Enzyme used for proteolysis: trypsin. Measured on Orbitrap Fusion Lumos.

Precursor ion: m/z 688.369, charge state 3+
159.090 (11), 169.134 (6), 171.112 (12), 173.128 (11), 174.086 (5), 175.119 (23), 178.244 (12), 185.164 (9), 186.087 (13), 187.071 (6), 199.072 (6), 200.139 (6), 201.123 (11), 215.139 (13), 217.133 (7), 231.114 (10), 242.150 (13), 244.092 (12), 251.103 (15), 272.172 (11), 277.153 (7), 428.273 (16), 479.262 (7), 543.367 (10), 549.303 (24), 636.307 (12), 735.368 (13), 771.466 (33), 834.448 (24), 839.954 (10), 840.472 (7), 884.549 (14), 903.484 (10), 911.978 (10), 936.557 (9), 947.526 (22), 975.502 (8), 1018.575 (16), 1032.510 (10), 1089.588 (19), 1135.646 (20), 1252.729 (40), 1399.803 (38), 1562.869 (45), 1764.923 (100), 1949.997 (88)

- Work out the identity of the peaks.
  175.119 -> y1 +R, 272.172 -> y2 +P, 428.273 -> y3 +R, 1252.729 -> y11, 1399.803 -> y12 +F, 1562.869 -> y13 +Y, 1764.923 -> y15 +SD, 1949.997 -> y17 +GQ, 975.502 -> y17++, 171.112 -> b2 +LG, 936.557 -> y8-NH3, 186.087 -> GQ internal, 187.071 -> GE internal

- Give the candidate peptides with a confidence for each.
  LGQSDYFGEIALLLDRPR
Confidence in the match: very high, 99%